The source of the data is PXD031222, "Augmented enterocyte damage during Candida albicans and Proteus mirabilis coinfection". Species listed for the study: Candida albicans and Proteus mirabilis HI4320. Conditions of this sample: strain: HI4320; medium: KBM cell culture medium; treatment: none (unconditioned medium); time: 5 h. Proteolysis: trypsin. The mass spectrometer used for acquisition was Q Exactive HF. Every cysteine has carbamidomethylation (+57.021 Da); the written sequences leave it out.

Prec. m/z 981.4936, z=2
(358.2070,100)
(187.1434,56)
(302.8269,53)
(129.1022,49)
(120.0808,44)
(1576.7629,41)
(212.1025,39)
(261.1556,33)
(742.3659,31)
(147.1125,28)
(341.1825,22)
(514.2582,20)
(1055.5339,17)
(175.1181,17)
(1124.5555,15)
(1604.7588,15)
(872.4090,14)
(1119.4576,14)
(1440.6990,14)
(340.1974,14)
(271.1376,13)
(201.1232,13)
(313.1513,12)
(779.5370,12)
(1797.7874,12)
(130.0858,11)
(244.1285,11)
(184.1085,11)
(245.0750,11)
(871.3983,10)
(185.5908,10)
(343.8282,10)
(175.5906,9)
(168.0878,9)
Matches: {"IREDLDELASVESFPNK": 0.90}
Modified residues: none; Theoretical neutral mass: 1960.9742 Da; Intensity explained: 63%; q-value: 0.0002; Protein's organism: Proteus mirabilis; Neutral mass: 1960.973 Da
Marked peaks: 358.2070 = y3; 129.1022 = y1-18; 120.0808 = imm. F; 212.1025 = internal PN; 261.1556 = y2; 742.3659 = b6; 147.1125 = y1; 341.1825 = y3-17; 514.2582 = b4; 1055.5339 = b9; 1124.5555 = b10-18; 1604.7588 = b14; 1440.6990 = b13-17; 340.1974 = y3-18; 130.0858 = y1-17; 244.1285 = y2-17; 184.1085 = internal PN-28; 245.0750 = internal ED; 871.3983 = b7